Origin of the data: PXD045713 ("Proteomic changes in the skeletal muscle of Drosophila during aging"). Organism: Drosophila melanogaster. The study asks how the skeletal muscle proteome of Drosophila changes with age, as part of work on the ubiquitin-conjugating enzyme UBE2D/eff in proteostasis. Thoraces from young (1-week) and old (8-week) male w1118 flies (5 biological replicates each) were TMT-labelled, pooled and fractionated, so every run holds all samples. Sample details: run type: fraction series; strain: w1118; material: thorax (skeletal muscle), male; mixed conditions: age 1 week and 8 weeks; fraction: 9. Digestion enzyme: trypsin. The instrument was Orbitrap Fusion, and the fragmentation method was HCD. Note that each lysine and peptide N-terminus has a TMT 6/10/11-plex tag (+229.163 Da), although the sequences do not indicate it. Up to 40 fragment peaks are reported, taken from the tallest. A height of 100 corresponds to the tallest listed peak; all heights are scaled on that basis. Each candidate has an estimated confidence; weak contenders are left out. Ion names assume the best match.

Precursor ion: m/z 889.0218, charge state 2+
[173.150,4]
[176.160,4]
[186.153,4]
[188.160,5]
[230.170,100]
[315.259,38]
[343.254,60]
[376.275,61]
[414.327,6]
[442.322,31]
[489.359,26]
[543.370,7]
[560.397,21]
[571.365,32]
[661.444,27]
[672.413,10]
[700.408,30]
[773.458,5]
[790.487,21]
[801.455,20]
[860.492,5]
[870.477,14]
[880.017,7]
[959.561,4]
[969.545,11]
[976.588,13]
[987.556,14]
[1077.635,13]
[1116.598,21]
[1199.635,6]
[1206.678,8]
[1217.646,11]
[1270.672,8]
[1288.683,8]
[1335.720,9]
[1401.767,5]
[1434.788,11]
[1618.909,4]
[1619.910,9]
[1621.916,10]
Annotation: {"y1 +K": 376.275, "y2 +I": 489.359, "y3 +A": 560.397, "y4 +T": 661.444, "y5 +E": 790.487, "y7 +SV": 976.588, "y8 +T": 1077.635, "y9 +E": 1206.678, "y10 +E": 1335.720, "y11 +V": 1434.788, "b1 +I": 343.254, "b2 +V": 442.322, "b3 +E": 571.365, "b4 +E": 700.408, "b5 +T": 801.455, "b7 +SV": 987.556, "b8 +E": 1116.598, "b9 +T": 1217.646, "b10 +A": 1288.683, "b11 +I": 1401.767, "y5-NH3": 773.458, "y7-NH3": 959.561, "b6-H2O": 870.477, "b7-H2O": 969.545, "b9-H2O": 1199.635, "b10-H2O": 1270.672, "a1": 315.259, "a2": 414.327, "a3": 543.370, "a4": 672.413, "precursor-H2O++": 880.017, "intact tag": 230.170}
Sequence: IVEETSVETAIK, probability 99%
PTMs: only the fixed ones
Chemical formula: C73[13C]8H139N15[15N]2O26
Calculated mass: 1776.0286 Da
Error: +0.2 ppm
Share of listed intensity explained: 94%
Source protein: Titin (sls, Q9I7U4)
Measured neutral mass: 1776.029 Da